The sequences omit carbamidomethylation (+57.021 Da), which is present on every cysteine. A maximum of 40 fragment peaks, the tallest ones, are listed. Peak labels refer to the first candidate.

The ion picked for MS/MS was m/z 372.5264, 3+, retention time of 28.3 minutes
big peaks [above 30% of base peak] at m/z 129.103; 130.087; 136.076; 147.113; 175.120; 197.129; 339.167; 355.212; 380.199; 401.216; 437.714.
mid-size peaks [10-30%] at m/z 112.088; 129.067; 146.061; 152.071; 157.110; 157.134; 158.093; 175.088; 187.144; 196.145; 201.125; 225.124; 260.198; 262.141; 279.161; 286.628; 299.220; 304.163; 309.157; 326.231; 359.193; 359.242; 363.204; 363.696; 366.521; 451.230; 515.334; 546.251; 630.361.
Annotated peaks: 112.088 = immonium R-NH3, 157.110 = y1-H2O, 158.093 = y1-NH3, 175.120 = y1, 225.124 = b2-NH3, 279.161 = y4^2+, 304.163 = y2, 339.167 = b3-H2O, 366.521 = precursor-H2O^3+, 380.199 = y5^2+, 401.216 = y3, 437.714 = y6^2+
Putative IDs:
* QLDW[+15.9949]RPER	fairly confident
Modified residues: oxidation on W4 | Molecular formula: C48H74N16O15 | Calculated monoisotopic mass: 1114.5520 Da | Error: +4.8 ppm | Matched intensity: 36% | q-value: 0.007 | Source protein: 17S U2 SnRNP complex component HTATSF1 (HTATSF1, O43719) | Residues: 246-253 | Taxon: Homo sapiens | Measured neutral mass: 1114.557 Da | Stretches of unproven order: Q1-L2

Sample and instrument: This sample is of Homo sapiens origin. Protein digestion was performed with trypsin. Instrument used: Q Exactive. Fragmentation used: HCD.